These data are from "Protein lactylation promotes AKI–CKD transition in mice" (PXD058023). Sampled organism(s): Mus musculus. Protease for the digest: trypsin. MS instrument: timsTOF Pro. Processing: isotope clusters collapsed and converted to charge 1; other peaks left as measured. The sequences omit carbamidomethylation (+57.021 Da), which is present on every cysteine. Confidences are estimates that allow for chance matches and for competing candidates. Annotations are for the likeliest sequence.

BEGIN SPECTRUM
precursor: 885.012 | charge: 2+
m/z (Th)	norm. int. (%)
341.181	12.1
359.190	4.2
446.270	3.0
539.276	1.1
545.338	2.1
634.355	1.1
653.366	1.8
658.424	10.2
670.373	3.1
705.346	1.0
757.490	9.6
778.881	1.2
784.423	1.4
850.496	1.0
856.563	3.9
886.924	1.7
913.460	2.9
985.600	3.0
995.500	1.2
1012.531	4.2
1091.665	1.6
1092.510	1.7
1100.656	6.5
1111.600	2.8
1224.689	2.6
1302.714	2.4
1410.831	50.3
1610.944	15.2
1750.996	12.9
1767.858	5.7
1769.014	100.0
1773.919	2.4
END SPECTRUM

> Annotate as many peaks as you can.
y4 = 446.270, y5 +V = 545.338, y6 +I = 658.424, y7 +V = 757.490, y8 +V = 856.563, y9 +E = 985.600, y13 = 1410.831, y14 +K[Lactyl] = 1610.944, b3 +ASK[Lactyl] = 359.190, b6 +PTL = 670.373, b7 +N = 784.423, b8 +E = 913.460, b9 +V = 1012.531, b10 +V = 1111.600, b11 +I = 1224.689, b3-H2O = 341.181, b5-H2O = 539.276, b9-NH3 = 995.500, b12-H2O(2+) = 653.366, parent = 1769.014

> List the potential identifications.
1) ASK[Lactyl]PTLNEVVIVSAIR - 0.90